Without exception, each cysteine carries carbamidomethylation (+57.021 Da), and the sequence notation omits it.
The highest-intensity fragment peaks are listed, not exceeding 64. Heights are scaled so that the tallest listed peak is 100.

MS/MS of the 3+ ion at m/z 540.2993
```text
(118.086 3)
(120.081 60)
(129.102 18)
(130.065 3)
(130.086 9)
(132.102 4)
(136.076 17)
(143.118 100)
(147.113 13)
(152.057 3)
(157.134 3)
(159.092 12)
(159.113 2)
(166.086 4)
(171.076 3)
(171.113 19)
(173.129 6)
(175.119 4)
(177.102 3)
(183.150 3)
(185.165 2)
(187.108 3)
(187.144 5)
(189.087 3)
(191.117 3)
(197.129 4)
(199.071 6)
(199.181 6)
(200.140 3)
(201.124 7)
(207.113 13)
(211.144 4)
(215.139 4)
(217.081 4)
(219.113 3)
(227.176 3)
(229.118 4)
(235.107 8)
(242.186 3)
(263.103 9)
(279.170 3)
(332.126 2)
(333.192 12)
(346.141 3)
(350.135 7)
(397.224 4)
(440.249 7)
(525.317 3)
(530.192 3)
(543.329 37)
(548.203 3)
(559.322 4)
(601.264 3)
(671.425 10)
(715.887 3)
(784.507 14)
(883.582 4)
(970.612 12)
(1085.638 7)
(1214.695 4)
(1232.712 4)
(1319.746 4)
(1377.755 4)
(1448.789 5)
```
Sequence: GIESFDSVLKPLWK
Chance of being right: 0.99
Elemental formula: C77H119N17O21
Mass error: -0.4 ppm
Source protein: Splicing factor 3B subunit 1 (Sf3b1, Q99NB9)
Species: Mus musculus
Observed mass: 1617.876 Da
Termini: one end was not made by the enzyme
Order taken from the database: G1-I2, P11-L12
Matched peaks: a(2) (143.118), immonium F (120.081), y(4) (543.329), b(2) (171.113), y(1)-18 (129.102), y(6) (784.507), y(1) (147.113), internal SF-28 (207.113), y(8) (970.612), y(2) (333.192), immonium W (159.092), y(5) (671.425), internal FD (263.103), y(1)-17 (130.086), internal SF (235.107), y(9) (1085.638), internal SFD (350.135), internal ES-18 (199.071), y(12) (1448.789), internal ES (217.081), y(11) (1319.746), y(10)-18 (1214.695), internal PLW (397.224), y(10) (1232.712), y(7) (883.582), internal PL (211.144), y(12)-18(2+) (715.887), internal LK (242.186), y(4)-18 (525.317), internal ES-28 (189.087), internal PL-28 (183.150), internal SV (187.108), internal SFD-18 (332.126), internal SV-28 (159.113)

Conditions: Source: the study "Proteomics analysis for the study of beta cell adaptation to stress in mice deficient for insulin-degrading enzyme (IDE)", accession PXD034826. This one is from Mus musculus. The sample: strain: NOD; material: pancreatic islets. Proteins were cut into peptides with trypsin. Measured on timsTOF. Where isotope peaks gave a fragment's charge, it was converted to its singly charged m/z.